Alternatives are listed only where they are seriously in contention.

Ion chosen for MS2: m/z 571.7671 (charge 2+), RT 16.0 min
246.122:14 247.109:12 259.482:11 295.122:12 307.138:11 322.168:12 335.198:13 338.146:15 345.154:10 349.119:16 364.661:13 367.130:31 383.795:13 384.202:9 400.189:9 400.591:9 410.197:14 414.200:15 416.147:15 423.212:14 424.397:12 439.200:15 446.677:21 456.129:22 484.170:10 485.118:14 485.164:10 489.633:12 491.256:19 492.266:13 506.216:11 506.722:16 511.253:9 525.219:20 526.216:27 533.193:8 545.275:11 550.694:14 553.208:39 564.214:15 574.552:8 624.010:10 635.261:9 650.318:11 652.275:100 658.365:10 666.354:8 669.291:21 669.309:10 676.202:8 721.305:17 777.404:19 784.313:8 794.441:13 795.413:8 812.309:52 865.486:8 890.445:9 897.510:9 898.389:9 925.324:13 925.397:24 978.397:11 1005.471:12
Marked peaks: 652.275 is b5, 812.309 is b6, 553.208 is b4, 367.130 is b3, 925.397 is b7, 491.256 is y4, 349.119 is b3-H2O, 1005.471 is y8, 978.397 is b8-H2O, 345.154 is internal-C[Carbamidomethyl]LA, 890.445 is y7, 635.261 is b5-NH3, 784.313 is a6
Rank 1: HDNWVC[Carbamidomethyl]LAK 99%
PTMs: carbamidomethylation on C6; Calculated mass: 1141.5339 Da; Bonds covered: 7 of 8; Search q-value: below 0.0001; Stretches of unproven order: A8-K9

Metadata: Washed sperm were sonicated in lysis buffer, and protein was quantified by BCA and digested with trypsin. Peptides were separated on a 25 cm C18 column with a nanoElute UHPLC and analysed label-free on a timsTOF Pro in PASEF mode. The sample: organism: Macaca fascicularis; material: sperm. The protein sample was treated with trypsin for digestion. These spectra were measured on timsTOF Pro.